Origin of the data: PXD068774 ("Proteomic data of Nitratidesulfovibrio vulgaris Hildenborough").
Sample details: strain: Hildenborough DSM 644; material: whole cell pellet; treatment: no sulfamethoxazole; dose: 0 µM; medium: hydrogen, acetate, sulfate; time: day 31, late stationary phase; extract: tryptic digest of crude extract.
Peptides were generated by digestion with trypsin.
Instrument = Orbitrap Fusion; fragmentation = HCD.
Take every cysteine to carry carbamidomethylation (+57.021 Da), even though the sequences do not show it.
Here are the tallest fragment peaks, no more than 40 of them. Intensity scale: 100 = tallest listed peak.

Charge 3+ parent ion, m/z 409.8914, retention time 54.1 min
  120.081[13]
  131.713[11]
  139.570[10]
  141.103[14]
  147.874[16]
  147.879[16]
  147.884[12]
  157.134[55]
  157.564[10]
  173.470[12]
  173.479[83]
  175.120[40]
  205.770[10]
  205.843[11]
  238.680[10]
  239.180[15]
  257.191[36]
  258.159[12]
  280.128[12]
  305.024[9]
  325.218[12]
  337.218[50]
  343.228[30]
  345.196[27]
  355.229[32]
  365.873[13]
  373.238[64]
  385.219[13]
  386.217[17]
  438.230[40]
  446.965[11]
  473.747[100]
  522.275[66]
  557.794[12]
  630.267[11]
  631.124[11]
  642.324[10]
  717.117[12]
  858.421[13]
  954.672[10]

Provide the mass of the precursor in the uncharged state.
1226.652 Da, i.e. (m/z − 1.00728) × 3.

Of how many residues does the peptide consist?
Number of residues: 11.

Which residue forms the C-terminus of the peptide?
Arginine (R).

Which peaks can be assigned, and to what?
473.747 y8++
522.275 y9++
157.134 a2
175.120 y1
438.230 y7++
345.196 y5++
386.217 y3
120.081 immonium F
858.421 y7-NH3
557.794 y10++

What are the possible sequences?
LAPAGEFRPNR
Confidence: 99%

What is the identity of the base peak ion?
For m/z 473.747, the assignment is y8++: the last 8 residues (AGEFRPNR), charge 2+.

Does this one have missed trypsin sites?
No.

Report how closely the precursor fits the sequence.
The error is +0.3 ppm, given a calculated m/z of 409.8913.

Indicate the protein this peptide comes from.
FG-GAP repeat protein (DVU_3190, Q725K4), residues 243 to 253.